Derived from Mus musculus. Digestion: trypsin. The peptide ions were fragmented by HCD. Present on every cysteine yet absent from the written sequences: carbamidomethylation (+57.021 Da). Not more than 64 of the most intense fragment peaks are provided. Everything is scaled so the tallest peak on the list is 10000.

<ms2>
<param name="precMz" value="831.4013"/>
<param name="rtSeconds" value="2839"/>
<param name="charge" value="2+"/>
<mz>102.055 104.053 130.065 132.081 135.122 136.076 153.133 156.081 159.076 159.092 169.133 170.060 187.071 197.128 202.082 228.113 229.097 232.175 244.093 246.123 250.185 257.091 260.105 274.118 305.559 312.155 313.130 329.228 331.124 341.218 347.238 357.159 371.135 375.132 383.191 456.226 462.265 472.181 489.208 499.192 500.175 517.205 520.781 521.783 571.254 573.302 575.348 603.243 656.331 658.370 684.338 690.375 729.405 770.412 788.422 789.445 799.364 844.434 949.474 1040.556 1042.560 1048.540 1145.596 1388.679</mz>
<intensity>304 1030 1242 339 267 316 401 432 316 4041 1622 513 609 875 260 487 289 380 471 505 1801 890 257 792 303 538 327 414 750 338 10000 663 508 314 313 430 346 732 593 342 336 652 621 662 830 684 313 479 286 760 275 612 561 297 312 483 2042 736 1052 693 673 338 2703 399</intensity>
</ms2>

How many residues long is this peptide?
Length: 15 residues.

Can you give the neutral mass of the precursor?
Subtract 1.00728 from the m/z and multiply the result by 2: 1660.788 Da.

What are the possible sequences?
{"WSGGEPVCVDIDPPK(+6)": "99%"}

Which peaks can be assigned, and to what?
102.06: E immonium, 135.12: y1-H2O, 153.13: y1, 159.08: internal GE-CO, 159.09: W immonium, 169.13: internal PV-CO, 187.07: internal GE, 197.13: internal PV, 202.08: internal SGG, 232.18: y2-H2O, 244.09: internal GGE, 246.12: a2, 250.19: y2, 260.11: internal VC, 274.12: b2, 313.13: b3-H2O, 329.23: y3-H2O, 331.12: internal SGGE, 347.24: y3, 357.16: internal PVC, 375.13: internal CVD, 383.19: internal GEPV, 456.23: internal PVCV, 462.27: y4, 489.21: a5, 499.19: b5-H2O, 517.21: b5, 571.25: internal PVCVD, 573.30: y10²⁺, 575.35: y5, 684.34: internal PVCVDI, 690.38: y6, 789.45: y7, 949.47: y8, 1048.54: y9, 1145.60: y10, 1388.68: y13

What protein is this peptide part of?
Sushi repeat-containing protein SRPX2 (Srpx2, Q8R054), residues 172 to 186.